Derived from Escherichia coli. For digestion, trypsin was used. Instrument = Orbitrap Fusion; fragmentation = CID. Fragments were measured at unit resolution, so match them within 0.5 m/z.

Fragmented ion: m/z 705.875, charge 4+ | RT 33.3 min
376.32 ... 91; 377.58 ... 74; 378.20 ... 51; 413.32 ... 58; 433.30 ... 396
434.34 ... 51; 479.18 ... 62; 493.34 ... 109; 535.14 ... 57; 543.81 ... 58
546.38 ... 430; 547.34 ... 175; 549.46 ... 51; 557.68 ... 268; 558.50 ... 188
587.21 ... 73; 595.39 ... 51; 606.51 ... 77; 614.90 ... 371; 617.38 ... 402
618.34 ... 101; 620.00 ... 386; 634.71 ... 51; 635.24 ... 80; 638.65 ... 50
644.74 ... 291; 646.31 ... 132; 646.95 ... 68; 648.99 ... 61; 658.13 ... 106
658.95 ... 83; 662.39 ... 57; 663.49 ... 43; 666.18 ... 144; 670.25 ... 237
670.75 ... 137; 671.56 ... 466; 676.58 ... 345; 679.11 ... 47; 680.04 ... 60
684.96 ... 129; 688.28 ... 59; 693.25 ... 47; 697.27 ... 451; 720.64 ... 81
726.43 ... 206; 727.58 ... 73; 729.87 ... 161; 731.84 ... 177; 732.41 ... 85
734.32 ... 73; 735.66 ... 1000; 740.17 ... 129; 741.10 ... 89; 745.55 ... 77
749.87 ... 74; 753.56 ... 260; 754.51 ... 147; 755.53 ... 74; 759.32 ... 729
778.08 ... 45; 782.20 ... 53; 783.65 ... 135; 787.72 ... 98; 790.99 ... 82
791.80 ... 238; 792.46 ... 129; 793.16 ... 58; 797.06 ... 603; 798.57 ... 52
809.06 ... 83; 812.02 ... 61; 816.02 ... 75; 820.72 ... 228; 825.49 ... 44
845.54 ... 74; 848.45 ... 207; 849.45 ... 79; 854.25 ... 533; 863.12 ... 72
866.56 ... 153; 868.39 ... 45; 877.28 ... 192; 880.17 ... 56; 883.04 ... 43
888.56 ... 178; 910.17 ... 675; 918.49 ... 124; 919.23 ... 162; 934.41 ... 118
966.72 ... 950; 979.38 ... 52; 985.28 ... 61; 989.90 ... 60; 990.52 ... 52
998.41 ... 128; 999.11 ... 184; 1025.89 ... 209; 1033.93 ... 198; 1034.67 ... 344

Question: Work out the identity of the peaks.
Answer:
mz,ion
376.32,y1
433.30,y2
546.38,y3
617.38,y4
825.49,y6
620.00,y10++
676.58,y11++
854.25,y14++
918.49,y15++
587.21,b3
734.32,b4
848.45,b5
493.34,b6++
614.90,b8++
671.56,b9++
791.80,b11++
877.28,b13++
998.41,b15++
1033.93,b16++
759.32,b18+++
735.66,b10++ or b17+++
797.06,y13++ or b19+++
820.72,b12++ or y20-H2O+++
434.34,y2 M+1
547.34,y3 M+1
618.34,y4 M+1
849.45,b5 M+1

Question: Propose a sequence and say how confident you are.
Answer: [TMT6plex]-NNEFNHENLQLGINEAHALGK[TMT6plex] - 0.99